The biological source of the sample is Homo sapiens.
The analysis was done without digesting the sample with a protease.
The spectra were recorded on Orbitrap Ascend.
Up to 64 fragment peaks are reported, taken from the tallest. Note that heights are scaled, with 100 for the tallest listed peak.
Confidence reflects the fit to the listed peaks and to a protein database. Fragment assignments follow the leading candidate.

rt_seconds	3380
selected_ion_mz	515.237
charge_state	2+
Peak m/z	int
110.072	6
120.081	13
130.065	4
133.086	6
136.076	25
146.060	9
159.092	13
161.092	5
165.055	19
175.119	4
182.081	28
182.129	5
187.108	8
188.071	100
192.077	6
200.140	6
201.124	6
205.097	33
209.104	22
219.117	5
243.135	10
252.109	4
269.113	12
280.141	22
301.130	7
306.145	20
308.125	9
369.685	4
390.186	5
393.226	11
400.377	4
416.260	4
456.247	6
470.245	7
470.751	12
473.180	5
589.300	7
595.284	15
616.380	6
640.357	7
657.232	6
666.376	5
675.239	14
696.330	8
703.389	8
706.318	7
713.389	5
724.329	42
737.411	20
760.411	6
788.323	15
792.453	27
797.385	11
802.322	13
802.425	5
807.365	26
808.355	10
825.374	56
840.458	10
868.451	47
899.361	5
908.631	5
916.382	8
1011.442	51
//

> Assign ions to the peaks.
205.10	y1+ +W
306.15	y2+ +T
209.10	b2+ +AH
280.14	b3+ +A
393.23	b4+ +L
595.28	b6+ +SD
724.33	b7+ +E
825.37	b8+ +T
706.32	b7-H2O+
807.37	b8-H2O+
696.33	a7+
797.39	a8+
110.07	imm. H
159.09	imm. W

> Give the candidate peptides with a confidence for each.
AHALSDETW
Conf.: confident, 99%

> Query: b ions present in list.
b2, b3, b4, b6, b7 and b8.